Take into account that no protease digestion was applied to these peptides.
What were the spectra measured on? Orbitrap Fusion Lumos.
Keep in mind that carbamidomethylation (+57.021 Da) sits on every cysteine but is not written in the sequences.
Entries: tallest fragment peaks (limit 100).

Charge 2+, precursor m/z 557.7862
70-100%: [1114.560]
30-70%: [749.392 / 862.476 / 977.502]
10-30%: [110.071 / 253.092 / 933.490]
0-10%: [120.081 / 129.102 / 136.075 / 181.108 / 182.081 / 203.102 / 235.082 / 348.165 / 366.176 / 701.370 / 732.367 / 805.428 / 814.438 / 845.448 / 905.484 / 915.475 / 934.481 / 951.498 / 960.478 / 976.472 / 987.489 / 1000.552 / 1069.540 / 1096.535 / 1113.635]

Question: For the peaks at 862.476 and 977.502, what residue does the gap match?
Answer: The two peaks differ by 115.026; this matches aspartate (D), residue mass 115.027.

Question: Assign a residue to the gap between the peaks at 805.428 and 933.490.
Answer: Between the peaks lies a gap of 128.062, matching glutamine (Q), for which the residue mass is 128.059.

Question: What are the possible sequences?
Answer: HDIPRVSQY (high)

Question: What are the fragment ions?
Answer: immonium H = 110.07; immonium Y = 136.08; y1 = 182.08; b2-H2O = 235.08; b2 = 253.09; b3-H2O = 348.17; b3 = 366.18; b6-NH3 = 701.37; y6-NH3 = 732.37; y6 = 749.39; b7 = 805.43; y7-NH3 = 845.45; y7 = 862.48; b8-H2O = 915.48; b8 = 933.49; y8-NH3 = 960.48; y8 = 977.50; p = 1114.56

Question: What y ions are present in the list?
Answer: y1, y6, y7 and y8.